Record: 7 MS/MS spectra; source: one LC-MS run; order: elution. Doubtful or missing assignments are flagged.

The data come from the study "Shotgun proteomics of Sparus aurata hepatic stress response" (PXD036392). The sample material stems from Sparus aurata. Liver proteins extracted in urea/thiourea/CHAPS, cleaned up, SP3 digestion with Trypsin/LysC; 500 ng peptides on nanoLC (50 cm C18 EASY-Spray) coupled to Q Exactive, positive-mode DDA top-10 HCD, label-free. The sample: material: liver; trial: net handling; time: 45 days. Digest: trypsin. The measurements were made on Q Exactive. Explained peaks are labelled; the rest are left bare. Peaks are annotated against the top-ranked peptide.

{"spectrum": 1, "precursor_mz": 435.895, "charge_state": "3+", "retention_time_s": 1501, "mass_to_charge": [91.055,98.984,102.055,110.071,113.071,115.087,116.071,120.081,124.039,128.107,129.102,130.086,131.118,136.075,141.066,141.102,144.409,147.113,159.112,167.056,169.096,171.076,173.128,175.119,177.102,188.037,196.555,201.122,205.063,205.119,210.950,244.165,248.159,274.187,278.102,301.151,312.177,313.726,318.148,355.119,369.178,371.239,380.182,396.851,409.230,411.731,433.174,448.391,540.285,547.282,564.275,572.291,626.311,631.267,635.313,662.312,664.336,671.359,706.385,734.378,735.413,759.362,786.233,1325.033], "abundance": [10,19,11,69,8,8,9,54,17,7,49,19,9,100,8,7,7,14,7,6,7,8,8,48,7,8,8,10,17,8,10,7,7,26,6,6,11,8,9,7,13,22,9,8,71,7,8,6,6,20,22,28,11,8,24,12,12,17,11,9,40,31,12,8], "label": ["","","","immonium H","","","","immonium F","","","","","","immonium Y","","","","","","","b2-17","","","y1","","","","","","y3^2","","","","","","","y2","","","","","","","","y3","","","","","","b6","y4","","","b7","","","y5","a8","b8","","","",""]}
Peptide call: KGSGSFAVYPHR
Est. probability: 99%
Alternative assignments: none close
Mods: none | Matched intensity: 44% | Protein's organism: Sparus aurata | Order not shown by the fragments: K1-F6

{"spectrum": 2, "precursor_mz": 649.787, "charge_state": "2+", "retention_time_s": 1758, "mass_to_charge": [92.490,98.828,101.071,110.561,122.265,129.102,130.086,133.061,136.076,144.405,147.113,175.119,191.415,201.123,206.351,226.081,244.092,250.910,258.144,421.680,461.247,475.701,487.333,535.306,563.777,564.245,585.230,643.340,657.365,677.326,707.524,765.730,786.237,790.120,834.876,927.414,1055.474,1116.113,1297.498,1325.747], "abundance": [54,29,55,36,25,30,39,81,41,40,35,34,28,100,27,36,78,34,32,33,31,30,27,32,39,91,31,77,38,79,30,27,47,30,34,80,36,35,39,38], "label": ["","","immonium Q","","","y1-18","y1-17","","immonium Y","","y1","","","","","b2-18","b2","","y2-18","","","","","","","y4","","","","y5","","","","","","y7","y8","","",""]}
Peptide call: DQQSYIC[Carbamidomethyl]QEK
Est. probability: 99%
Alternative assignments: none close
Mods: carbamidomethylation on C7 | Matched intensity: 36% | Protein's organism: Sparus aurata | Order not shown by the fragments: D1-Q2, S4-Y5, C7-E9

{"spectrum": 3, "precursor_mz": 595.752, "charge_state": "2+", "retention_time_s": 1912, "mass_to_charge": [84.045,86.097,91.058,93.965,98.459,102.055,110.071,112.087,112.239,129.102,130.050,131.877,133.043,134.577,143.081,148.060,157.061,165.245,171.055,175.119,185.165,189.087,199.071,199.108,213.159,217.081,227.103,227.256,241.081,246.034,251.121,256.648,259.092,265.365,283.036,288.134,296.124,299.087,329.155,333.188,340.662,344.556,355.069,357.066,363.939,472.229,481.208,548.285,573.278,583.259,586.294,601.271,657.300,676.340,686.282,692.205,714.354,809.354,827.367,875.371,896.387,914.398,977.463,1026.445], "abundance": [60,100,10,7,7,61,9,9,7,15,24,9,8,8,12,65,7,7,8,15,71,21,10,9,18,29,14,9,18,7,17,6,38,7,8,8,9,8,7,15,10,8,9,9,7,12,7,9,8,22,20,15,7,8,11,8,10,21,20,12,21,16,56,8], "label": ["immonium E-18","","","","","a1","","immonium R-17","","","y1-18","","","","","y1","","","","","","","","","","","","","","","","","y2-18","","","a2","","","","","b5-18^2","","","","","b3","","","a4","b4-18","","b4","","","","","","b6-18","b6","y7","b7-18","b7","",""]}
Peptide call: EWREPESEE
Est. probability: 99%
Alternative assignments: none close
Mods: none | Matched intensity: 38% | Order not shown by the fragments: E1-W2, P5-E6

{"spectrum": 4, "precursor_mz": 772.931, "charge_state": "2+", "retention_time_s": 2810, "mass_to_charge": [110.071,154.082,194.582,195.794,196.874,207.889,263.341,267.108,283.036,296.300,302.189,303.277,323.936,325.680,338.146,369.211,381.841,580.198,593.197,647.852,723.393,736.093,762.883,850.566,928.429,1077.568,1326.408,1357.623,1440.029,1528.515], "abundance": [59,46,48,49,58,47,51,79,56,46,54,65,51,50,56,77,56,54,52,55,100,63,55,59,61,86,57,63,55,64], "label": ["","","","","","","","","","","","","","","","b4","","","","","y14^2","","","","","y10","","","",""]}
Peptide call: VPTAVGAAVTYSRPR
Est. probability: 60%
Alternative assignments: none close

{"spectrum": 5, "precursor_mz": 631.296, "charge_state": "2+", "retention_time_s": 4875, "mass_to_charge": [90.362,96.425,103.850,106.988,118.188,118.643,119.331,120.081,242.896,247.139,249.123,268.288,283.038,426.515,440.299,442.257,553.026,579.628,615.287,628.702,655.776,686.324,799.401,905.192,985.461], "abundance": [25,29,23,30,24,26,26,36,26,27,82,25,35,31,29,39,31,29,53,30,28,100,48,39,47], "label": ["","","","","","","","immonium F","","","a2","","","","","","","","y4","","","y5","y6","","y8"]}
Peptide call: EFADIAYNYR
Est. probability: 90%
Alternative assignments: none close
Mods: none | Matched intensity: 40% | Protein's organism: Sparus aurata | Order not shown by the fragments: E1-F2, A3-D4, Y7-R10

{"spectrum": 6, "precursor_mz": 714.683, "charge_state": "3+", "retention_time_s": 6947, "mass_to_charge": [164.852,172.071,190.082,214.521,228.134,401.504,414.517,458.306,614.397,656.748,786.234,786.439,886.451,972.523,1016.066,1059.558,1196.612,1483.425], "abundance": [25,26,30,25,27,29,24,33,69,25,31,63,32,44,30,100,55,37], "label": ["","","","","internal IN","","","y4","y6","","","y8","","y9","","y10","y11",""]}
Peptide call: DGQAAINFEHSWGDGVAVLR
Est. probability: 90%
Alternative assignments: none close
Mods: none | Matched intensity: 55% | Protein's organism: Sparus aurata | Order not shown by the fragments: D1-E9, G13-D14, G15-V16, A17-R20

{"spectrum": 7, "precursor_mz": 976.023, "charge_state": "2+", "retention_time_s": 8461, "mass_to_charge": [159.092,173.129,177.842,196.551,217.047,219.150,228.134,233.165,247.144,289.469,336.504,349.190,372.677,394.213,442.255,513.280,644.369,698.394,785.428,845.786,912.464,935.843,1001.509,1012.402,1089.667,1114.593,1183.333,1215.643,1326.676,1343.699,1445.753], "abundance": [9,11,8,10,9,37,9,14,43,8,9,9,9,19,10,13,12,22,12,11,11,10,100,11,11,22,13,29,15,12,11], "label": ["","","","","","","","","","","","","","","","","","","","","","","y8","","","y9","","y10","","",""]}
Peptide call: KNPPDLATLSTVC[Carbamidomethyl]FFLK
Est. probability: 60%
Alternative assignments: none close